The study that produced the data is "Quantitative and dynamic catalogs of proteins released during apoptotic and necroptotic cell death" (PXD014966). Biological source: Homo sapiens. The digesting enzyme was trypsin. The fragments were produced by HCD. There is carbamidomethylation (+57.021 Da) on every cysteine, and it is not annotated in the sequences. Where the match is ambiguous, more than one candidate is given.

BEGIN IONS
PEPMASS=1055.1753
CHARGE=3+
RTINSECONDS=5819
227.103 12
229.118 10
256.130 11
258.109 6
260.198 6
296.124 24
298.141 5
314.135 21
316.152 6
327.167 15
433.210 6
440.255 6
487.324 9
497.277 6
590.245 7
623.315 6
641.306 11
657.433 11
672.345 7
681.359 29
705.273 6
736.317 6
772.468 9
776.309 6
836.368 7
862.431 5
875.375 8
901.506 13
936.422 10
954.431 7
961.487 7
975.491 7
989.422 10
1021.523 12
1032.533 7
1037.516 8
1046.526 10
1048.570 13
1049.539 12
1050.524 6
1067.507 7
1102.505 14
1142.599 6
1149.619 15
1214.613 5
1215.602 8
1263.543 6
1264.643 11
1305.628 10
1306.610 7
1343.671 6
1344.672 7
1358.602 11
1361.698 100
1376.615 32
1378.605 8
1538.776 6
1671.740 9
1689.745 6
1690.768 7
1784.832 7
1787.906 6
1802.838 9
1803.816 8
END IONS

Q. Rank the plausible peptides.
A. IDSYQEPFTHSAPESIPDTFEDAVNILK (0.99)

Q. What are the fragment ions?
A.
227.10: internal-EP
229.12: b2
256.13: internal-SAP
258.11: internal-QE
260.20: y2
296.12: internal-PES-H2O
298.14: b3-H2O
314.14: internal-PES
316.15: b3
487.32: y4
590.25: b5-NH3
641.31: internal-PFTHSA
657.43: y6
672.35: y12-H2O++
681.36: y12++
705.27: internal-PDTFED
736.32: b6
772.47: y7
836.37: b15-H2O++
901.51: y8
1048.57: y9
1149.62: y10
1214.61: y22++
1264.64: y11
1344.67: y12-NH3
1358.60: b12-H2O
1361.70: y12
1376.62: b12
1671.74: b15-H2O
1689.75: b15
1784.83: b16-H2O
1787.91: y16
1802.84: b16